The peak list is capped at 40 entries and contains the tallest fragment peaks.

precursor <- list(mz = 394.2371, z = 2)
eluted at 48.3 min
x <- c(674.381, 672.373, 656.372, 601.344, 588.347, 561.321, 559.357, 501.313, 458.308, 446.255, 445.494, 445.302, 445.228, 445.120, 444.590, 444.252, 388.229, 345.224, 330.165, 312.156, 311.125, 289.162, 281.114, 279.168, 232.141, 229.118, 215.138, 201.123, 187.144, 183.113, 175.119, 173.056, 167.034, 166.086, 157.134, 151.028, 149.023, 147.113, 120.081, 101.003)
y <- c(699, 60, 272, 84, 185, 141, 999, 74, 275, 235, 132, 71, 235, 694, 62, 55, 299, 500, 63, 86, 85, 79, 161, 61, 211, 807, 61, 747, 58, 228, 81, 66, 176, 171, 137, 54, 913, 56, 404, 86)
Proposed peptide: LDTLLGR (confident, 99%)
Mods: none
Formula: C34H62N10O11
Precursor mass error: -0.4 ppm
Explained intensity: 49%
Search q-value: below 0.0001
Protein match: Pulmonary surfactant-associated protein B (SFTPB, P07988)
Location: 258-264
Taxon: Homo sapiens
Precursor neutral mass: 786.460 Da
Specificity: one end was not made by the enzyme
Stretches of unproven order: none
Identified fragments: 175.119 = y(1), 232.141 = y(2), 345.224 = y(3), 458.308 = y(4), 559.357 = y(5), 674.381 = y(6), 229.118 = b(2), 330.165 = b(3), 656.372 = y(6)-H2O, 312.156 = b(3)-H2O, 201.123 = a(2), 187.144 = internal TL-CO, 215.138 = internal TL

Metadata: Sampled organism(s): Homo sapiens. Sample details: material: tracheal aspirate; clinical group: intubated premature infant with lung injury. Digest: trypsin. The mass spectrometer used was Q Exactive, with HCD as the fragmentation method.